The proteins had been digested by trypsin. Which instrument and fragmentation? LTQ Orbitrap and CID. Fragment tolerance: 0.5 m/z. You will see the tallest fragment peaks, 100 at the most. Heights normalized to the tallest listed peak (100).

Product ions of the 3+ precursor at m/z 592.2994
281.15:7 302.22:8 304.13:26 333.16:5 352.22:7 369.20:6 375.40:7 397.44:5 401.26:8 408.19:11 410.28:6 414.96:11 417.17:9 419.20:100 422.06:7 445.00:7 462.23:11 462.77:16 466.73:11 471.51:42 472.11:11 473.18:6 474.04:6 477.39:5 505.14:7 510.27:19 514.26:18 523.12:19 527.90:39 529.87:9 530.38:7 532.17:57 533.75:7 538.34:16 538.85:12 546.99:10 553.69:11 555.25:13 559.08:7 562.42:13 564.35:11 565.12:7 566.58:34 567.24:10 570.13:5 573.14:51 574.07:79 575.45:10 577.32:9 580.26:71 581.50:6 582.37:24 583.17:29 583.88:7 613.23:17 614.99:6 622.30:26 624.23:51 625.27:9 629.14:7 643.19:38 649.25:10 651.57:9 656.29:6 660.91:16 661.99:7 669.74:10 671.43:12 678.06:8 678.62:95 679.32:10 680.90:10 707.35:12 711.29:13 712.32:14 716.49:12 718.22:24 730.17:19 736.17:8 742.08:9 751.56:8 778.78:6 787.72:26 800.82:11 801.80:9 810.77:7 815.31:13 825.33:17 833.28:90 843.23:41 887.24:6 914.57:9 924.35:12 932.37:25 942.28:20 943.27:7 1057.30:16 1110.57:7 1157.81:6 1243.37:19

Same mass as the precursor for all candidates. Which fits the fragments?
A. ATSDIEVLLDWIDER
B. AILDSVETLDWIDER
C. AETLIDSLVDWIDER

AETLIDSLVDWIDER, option C. How many b and y ions does each candidate match? 15 for A, 10 for B and 22 for C.

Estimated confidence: 99%
Ion assignments: [(304.13, "y2"), (414.96, "b4"), (417.17, "y6++"), (419.20, "y3"), (422.06, "b8++"), (462.77, "b9-H2O++"), (466.73, "y7++"), (471.51, "b9++"), (510.27, "b5-H2O"), (523.12, "y8++"), (532.17, "y4"), (566.58, "y9++"), (622.30, "b11++"), (624.23, "y10++"), (643.19, "b6"), (678.62, "b12++"), (680.90, "y11++"), (718.22, "y5"), (730.17, "b7"), (736.17, "b13++"), (778.78, "y13-H2O++"), (787.72, "y13++"), (800.82, "b14++"), (833.28, "y6"), (843.23, "b8"), (932.37, "y7"), (942.28, "b9"), (943.27, "b9 13C"), (1057.30, "b10"), (1243.37, "b11")]